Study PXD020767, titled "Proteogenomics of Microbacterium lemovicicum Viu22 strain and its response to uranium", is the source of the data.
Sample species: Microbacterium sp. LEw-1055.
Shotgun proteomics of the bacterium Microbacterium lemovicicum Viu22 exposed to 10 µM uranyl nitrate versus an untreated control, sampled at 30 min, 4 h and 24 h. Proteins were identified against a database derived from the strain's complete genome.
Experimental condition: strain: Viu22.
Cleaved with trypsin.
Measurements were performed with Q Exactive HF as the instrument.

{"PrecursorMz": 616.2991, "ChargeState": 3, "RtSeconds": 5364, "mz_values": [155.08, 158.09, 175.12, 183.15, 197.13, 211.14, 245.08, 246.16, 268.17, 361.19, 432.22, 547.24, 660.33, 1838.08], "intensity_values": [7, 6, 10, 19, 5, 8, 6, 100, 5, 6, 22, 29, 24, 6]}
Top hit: LGPLFDEANTELDADAR
Reliability: 0.90
Competing matches: none
Chemical formula: C79H123N21O30; Monoisotopic mass: 1845.8745 Da; Mass error: +0.5 ppm; Bond coverage: 7 of 16; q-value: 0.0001; Residues whose order the peaks leave open: L1-P3, L4-E11
Assignments: 246.16: y2, 547.24: y5, 660.33: y6, 432.22: y4, 183.15: int. PL-CO, 175.12: y1, 211.14: int. PL, 155.08: int. GP, 245.08: int. DE, 158.09: y1-NH3, 361.19: y3, 268.17: b3